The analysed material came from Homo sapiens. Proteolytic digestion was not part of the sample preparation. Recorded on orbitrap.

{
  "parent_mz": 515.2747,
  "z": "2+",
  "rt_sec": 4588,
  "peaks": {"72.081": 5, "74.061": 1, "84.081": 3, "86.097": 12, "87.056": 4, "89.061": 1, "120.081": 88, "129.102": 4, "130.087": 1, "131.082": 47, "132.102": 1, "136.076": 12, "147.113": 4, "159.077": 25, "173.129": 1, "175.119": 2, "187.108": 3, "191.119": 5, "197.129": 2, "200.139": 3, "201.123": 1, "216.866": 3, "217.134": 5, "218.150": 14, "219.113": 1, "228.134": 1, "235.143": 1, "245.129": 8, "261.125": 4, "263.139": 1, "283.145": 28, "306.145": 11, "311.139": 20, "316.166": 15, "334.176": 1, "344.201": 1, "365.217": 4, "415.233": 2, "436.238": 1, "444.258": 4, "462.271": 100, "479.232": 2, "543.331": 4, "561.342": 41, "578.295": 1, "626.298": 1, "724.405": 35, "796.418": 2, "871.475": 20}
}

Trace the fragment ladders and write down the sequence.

The precursor sits at m/z 515.2747 with charge 2+, so the neutral mass is 1028.535 Da.

y series read C-terminus first; origin at water plus a proton (19.018):
y1 147.113: +128.095 = K
y2 218.150: +71.037 = A
y3 365.217: +147.067 = F
y4 462.271: +97.054 = P
y5 561.342: +99.071 = V
y6 724.405: +163.063 = Y
y7 871.475: +147.070 = F
Last y ion to MH+: 158.07 = possibly A + S, or G + T (order not shown)

b fragments, read from the N-terminus, starting with one proton (1.007):
b2 159.077: +158.070 = possibly A + S, or G + T (order not shown)
b3 306.145: +147.068 = F

Result: [158.070]FYVPFAK, incomplete where a mass is shown.

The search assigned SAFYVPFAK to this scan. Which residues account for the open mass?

158.070 Da is SA, whose residues add up to 158.069.
Whole peptide: calculated 1028.533 Da, measured 1028.535.

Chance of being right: 0.99
Interpreted peaks:
462.271,y4+
120.081,immonium F
131.082,a2+
561.342,y5+
724.405,y6+
283.145,int(FY-CO)
159.077,b2+
871.475,y7+
311.139,int(FY)
316.166,int(PFA)
218.150,y2+
136.076,immonium Y
306.145,b3+
245.129,int(PF)
72.081,immonium V
191.119,int(AF-CO)
217.134,int(PF-CO)
129.102,y1-H2O+
365.217,y3+
444.258,y4-H2O+
147.113,y1+
200.139,y2-H2O+
84.081,immonium K-NH3
197.129,int(VP)
415.233,int(VPFA)
201.123,y2-NH3+
436.238,y7++
235.143,int(YV-CO)
263.139,int(YV)
219.113,int(AF)
130.087,y1-NH3+